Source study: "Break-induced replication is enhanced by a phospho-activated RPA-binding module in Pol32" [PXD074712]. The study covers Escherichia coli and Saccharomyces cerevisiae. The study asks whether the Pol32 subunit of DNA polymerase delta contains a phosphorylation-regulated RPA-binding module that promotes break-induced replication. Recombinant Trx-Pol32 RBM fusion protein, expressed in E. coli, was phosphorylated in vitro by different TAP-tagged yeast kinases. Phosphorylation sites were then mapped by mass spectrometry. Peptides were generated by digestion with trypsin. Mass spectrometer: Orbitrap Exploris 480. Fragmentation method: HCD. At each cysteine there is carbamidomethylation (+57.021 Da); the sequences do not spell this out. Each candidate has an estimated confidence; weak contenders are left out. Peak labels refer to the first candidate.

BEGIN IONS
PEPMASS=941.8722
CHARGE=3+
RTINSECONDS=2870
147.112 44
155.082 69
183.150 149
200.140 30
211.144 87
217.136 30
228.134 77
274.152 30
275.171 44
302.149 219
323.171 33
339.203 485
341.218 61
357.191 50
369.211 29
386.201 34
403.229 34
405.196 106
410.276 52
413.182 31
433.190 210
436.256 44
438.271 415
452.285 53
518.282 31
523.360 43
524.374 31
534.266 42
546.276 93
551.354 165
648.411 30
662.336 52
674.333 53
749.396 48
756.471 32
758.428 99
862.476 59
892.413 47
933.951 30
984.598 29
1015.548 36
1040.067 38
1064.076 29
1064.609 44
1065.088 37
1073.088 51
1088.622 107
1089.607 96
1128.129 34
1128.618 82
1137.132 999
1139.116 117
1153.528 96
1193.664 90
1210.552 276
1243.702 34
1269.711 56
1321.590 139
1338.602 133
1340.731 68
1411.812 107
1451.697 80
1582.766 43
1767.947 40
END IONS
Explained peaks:
147.112 y1
756.471 y7
984.598 y9
1269.711 y12
1340.731 y13
1411.812 y14
1040.067 y20²⁺
1088.622 y21²⁺
1137.132 y22²⁺
1193.664 y23²⁺
211.144 b2
339.203 b3
438.271 b4
551.354 b5
648.411 b6
1128.129 y22-H2O²⁺
1128.618 y22-NH3²⁺
183.150 a2
410.276 a4
523.360 a5
200.140 internal-QV-CO
228.134 internal-QV
323.171 internal-PPQ
341.218 internal-IQV
436.256 internal-LPPQ
Likeliest peptide: PIQVLPPQLANQIAAGEVVERPASVVK
Match confidence: 90%
Not ruled out: none
Theoretical neutral mass: 2822.6018 Da
Error: -2.5 ppm
Bond coverage: 12 of 26
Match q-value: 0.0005
From protein: DNA mismatch repair protein MutL (mutL, Q8XDN4)
Position in protein: 2-28